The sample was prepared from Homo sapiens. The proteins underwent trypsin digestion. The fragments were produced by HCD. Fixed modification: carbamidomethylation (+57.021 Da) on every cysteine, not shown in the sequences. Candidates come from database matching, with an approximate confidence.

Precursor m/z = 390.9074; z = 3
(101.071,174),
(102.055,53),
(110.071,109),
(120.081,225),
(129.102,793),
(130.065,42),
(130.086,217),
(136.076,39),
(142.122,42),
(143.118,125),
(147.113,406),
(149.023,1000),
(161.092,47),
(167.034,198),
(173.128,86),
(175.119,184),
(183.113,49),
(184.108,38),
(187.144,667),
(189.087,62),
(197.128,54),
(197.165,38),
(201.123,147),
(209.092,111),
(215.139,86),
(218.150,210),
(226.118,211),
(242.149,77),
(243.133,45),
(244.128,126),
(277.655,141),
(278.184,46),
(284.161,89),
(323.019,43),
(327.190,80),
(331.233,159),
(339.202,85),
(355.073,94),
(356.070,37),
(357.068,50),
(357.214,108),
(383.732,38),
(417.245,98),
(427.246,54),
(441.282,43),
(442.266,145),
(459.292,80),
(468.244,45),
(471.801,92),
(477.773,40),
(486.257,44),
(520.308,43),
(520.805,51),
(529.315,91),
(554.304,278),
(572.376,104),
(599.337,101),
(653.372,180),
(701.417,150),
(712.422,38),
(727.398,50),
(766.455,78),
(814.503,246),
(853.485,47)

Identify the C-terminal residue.
K = lysine.

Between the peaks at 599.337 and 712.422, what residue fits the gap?
For a gap of 113.085, the match is leucine or isoleucine (L/I), with residue mass 113.084.

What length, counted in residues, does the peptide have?
Number of residues: 10.

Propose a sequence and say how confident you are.
LDKLELQLAK
Posterior probability: 0.99

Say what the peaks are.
{"y1-H2O": 129.10, "y1": 147.11, "y7": 814.50, "y1-NH3": 130.09, "y2": 218.15, "imm. Q": 101.07, "y3": 331.23, "y6": 701.42, "a2": 201.12, "y4-NH3": 442.27, "b3": 357.21, "y5": 572.38, "b5": 599.34, "y8++": 471.80, "y9++": 529.32, "b3-H2O": 339.20, "y4": 459.29, "imm. E": 102.06, "y9-NH3++": 520.81, "internal-DKLE": 486.26, "y9-H2O++": 520.31, "y4-H2O": 441.28, "b6": 712.42}

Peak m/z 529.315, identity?
You are looking at y9++ at m/z 529.315, which corresponds to the last 9 residues (DKLELQLAK), charge 2+.

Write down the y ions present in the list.
y1, y2, y3, y4, y5, y6, y7, y8 and y9.

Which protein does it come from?
Coiled-coil domain-containing protein 146 (CCDC146, Q8IYE0), residues 757 to 766.